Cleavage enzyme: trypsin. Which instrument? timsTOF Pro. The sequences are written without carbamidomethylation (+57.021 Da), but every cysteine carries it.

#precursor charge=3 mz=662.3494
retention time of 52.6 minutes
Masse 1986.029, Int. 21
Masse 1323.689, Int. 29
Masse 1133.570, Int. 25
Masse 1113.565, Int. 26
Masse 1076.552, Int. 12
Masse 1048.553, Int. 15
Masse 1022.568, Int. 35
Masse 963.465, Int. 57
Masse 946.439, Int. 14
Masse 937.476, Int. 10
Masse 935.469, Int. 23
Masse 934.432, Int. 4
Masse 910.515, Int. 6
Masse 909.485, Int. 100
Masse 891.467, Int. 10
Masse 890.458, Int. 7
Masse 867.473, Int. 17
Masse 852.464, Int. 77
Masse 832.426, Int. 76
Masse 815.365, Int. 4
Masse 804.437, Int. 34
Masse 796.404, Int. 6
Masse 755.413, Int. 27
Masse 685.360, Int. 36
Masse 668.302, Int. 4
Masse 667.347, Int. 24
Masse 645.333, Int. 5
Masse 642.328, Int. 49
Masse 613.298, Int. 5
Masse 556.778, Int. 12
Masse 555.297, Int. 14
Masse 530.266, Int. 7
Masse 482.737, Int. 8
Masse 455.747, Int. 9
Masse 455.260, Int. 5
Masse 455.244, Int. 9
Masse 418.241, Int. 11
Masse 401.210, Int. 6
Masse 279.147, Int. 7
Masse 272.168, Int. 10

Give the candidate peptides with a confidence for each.
#1 RPLGSSSFMIGPLSHSGVR | 99%

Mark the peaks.
401.210 -> y4-NH3, 418.241 -> y4, 455.244 -> y9^2+, 455.747 -> y9^2+ M+1, 530.266 -> b10-NH3^2+, 555.297 -> y5, 642.328 -> y6, 667.347 -> b7-H2O, 685.360 -> b7, 755.413 -> y7, 804.437 -> a8, 832.426 -> b8, 852.464 -> y8, 891.467 -> y9-H2O, 909.485 -> y9, 935.469 -> a9, 946.439 -> b9-NH3, 963.465 -> b9, 1022.568 -> y10, 1048.553 -> a10, 1076.552 -> b10, 1133.570 -> b11

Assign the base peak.
m/z: 909.485 | Ion: y9 | Description: the last 9 residues (GPLSHSGVR), charge 1+